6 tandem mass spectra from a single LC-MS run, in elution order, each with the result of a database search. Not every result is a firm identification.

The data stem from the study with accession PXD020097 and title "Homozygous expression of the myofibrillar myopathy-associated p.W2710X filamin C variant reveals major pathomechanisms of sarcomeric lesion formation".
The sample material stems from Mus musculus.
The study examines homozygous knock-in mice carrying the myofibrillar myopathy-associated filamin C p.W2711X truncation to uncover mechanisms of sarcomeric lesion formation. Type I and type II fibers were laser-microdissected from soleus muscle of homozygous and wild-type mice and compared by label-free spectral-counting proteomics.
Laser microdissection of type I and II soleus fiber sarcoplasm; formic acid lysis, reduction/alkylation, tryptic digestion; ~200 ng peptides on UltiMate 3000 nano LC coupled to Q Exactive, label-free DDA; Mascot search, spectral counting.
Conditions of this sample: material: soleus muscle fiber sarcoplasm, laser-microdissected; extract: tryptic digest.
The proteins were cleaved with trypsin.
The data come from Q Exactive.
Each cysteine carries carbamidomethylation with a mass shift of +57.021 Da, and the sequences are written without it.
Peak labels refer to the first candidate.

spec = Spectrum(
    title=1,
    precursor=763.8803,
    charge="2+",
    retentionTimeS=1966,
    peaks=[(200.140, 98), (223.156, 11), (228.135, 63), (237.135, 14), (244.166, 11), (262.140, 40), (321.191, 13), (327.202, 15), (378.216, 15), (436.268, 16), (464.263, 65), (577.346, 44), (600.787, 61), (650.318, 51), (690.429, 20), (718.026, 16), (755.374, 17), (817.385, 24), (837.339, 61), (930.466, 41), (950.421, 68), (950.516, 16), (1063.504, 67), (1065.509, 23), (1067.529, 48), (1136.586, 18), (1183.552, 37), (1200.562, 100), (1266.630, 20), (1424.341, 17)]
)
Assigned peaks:
200.14,a2
228.14,b2
237.14,internal-VH
262.14,y2
327.20,b3
436.27,a4
464.26,b4
577.35,b5
600.79,y10^2
650.32,y11^2
690.43,b6
755.37,prec-17^2
837.34,y7
950.42,y8
1063.50,y9
1136.59,b10
1200.56,y10
Candidate: NLVHIITHGEEKD and a sodium ion in place of a proton (+21.982 Da), position not fixed by the fragments
Probability correct: 90%

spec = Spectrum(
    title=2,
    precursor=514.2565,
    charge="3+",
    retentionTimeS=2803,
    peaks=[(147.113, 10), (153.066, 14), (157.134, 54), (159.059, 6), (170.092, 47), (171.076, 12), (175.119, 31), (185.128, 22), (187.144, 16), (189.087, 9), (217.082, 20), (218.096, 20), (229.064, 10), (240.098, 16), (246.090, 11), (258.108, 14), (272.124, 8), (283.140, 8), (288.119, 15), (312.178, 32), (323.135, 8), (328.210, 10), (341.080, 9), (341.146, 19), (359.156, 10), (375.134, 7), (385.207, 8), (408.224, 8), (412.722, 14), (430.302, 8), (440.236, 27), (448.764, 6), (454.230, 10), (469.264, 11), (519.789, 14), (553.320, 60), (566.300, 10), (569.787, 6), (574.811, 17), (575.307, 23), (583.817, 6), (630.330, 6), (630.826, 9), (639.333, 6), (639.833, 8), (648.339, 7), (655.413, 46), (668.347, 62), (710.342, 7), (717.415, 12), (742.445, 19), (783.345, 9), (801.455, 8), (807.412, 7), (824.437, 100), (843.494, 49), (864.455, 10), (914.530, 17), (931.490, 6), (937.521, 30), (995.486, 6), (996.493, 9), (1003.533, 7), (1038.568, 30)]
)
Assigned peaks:
175.12,y1
218.10,a2
229.06,b2-17
240.10,internal-EQ-18
246.09,b2
258.11,internal-EQ
272.12,internal-K(+27.99)D
312.18,y2
341.15,internal-EQT-18
359.16,internal-EQT
375.13,b3
385.21,internal-IK(+27.99)D
412.72,y6^2
440.24,y3
469.26,y7^2
519.79,y8^2
553.32,y4
574.81,y9-18^2
575.31,y9-17^2
583.82,y9^2
639.33,y10-18^2
639.83,y10-18^2+i
648.34,y10^2
668.35,y5
807.41,y6-17
824.44,y6
937.52,y7
1038.57,y8
Candidate: NMEQTIK(+27.99)DLQHR
Probability correct: 90%

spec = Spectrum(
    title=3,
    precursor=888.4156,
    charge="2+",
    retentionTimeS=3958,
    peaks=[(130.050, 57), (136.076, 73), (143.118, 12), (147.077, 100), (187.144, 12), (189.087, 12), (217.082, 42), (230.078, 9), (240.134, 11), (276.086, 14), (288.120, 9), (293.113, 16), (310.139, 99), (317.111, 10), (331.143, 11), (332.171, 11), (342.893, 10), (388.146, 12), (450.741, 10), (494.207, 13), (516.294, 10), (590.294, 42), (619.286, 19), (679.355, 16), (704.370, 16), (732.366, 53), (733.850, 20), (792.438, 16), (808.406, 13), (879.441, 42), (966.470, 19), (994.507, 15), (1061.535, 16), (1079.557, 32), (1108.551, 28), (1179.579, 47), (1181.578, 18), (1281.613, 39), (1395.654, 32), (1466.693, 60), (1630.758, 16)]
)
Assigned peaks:
130.05,y1-17
136.08,immonium Y
147.08,y1
189.09,a2
217.08,b2
230.08,internal-DN
288.12,b3
293.11,y2-17
310.14,y2
317.11,internal-SDN
332.17,internal-PPH
388.15,internal-SDNA
619.29,b6
679.36,internal-PPHIFS
704.37,a7
732.37,b7
733.85,b14^2
879.44,b8
966.47,b9
1061.54,b10-18
1079.56,b10
1281.61,b12
1395.65,b13
1466.69,b14
Candidate: SEAPPHIFSISDNAYQ
Probability correct: 99%

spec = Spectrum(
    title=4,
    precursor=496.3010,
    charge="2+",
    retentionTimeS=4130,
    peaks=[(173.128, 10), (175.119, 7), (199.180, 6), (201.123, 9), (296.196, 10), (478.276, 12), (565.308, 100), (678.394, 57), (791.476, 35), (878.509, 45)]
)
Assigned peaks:
173.13,a2
175.12,y1
201.12,b2
296.20,b3-18
478.28,y3
565.31,y4
678.39,y5
791.48,y6
878.51,y7
Candidate: LSLLSK(+27.99)FR
Probability correct: 90%

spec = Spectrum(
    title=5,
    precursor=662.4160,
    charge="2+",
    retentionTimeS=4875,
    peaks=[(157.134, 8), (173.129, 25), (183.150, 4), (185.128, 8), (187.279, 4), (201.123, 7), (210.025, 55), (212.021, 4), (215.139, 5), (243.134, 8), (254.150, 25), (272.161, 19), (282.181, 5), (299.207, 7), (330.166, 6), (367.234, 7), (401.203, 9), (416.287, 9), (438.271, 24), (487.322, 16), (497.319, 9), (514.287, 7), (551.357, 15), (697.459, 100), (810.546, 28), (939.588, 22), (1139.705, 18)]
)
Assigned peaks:
157.13,a2
173.13,internal-SL-28
185.13,b2
201.12,internal-SL
215.14,internal-LE-28
243.13,internal-LE
254.15,b3-18
272.16,b3
282.18,internal-PLA
330.17,internal-SLE
367.23,b4-18
401.20,internal-ASLE
416.29,y3
438.27,internal-PLAK(+27.99)
487.32,y4
514.29,b5
551.36,internal-PLAK(+27.99)L
697.46,y6
810.55,y7
939.59,y8
1139.71,y10
Candidate: IASLEIPLAK(+27.99)LK
Probability correct: 85%
Next best: something else (15%)

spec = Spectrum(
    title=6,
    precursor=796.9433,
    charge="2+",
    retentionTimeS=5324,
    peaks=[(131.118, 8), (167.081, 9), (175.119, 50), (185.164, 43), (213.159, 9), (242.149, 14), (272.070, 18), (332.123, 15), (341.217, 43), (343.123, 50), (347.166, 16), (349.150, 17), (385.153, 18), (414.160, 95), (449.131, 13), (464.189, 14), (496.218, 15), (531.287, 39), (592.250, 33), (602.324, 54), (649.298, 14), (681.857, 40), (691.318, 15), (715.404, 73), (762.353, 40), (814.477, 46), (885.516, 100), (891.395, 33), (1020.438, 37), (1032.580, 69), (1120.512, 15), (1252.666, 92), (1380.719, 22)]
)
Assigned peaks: nothing assigned
Candidate: unknown